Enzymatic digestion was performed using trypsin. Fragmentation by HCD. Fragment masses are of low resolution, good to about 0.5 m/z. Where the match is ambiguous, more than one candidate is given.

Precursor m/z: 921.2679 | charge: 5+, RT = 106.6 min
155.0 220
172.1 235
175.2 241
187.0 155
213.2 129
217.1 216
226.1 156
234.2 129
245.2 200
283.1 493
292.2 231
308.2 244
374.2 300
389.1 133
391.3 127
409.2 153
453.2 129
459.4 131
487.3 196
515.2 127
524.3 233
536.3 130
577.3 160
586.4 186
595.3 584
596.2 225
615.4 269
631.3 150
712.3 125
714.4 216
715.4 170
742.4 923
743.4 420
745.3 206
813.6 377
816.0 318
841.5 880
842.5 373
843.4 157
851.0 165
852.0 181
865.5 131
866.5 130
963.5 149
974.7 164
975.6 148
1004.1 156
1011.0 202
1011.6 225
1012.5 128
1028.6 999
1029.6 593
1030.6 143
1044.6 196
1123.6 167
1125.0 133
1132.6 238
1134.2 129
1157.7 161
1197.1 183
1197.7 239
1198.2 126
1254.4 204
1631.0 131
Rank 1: [+57.0215]-LHTDAFVPGQPFELQFLVLENEYQVFVNNKPIC[+57.0215]QFAHR 35% / LH[+57.0215]TDAFVPGQPFELQFLVLENEYQVFVNNKPIC[+57.0215]QFAHR 5%
Too few site-determining ions to place the modification firmly.
Ions assigned, taking the likeliest candidate: 175.2: y1+; 1028.6: y8+; 1631.0: y13+; 816.0: y13++; 865.5: y14++; 1011.0: y16++; 1132.6: y18++; 1197.1: y19++; 308.2: b2+; 409.2: b3+; 524.3: b4+; 595.3: b5+; 742.4: b6+; 841.5: b7+; 1123.6: b10+; 391.3: b3-H2O+; 577.3: b5-H2O+; 714.4: a6+; 596.2: b5+ isotope; 743.4: b6+ isotope; 842.5: b7+ isotope; 1029.6: y8+ isotope